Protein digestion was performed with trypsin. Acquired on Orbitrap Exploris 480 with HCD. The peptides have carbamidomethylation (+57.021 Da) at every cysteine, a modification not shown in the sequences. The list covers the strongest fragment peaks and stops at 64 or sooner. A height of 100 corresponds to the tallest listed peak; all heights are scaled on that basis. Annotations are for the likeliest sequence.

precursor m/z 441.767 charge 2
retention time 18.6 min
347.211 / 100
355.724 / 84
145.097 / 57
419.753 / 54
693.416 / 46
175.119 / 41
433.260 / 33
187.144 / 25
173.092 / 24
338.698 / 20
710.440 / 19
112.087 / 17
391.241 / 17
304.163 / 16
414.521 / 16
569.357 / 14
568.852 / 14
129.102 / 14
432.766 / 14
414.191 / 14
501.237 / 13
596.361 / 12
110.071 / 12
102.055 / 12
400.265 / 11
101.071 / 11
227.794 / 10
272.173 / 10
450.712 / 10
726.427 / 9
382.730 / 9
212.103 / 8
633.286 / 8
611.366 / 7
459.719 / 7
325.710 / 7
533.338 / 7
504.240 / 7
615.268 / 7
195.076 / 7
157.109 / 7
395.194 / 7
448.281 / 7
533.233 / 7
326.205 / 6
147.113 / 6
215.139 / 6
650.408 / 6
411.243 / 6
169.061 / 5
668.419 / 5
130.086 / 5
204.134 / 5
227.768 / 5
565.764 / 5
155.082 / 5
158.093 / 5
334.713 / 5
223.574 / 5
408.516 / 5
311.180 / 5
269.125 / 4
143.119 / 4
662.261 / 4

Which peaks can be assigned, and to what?
175.12 y1 +R
272.17 y2 +P
400.27 y3 +K
710.44 y6 +PGR
355.72 y6(2+)
391.24 y7(2+) +A
173.09 b2 +TA
611.37 b6
157.11 y1-H2O
158.09 y1-NH3
596.36 y5-NH3
693.42 y6-NH3
347.21 y6-NH3(2+)
382.73 y7-NH3(2+)
155.08 b2-H2O
145.10 a2
432.77 precursor-H2O(2+)
433.26 precursor-NH3(2+)
311.18 internal-PGR
112.09 immonium R-NH3

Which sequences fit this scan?
TAPGRKPR
Estimated confidence: 98%

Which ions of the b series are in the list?
b2 and b6.

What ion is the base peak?
m/z: 347.211 | Ion: y6-NH3(2+) | Description: the last 6 residues (PGRKPR), charge 2+ after loss of ammonia

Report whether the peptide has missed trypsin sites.
Total missed: 1 (after R5).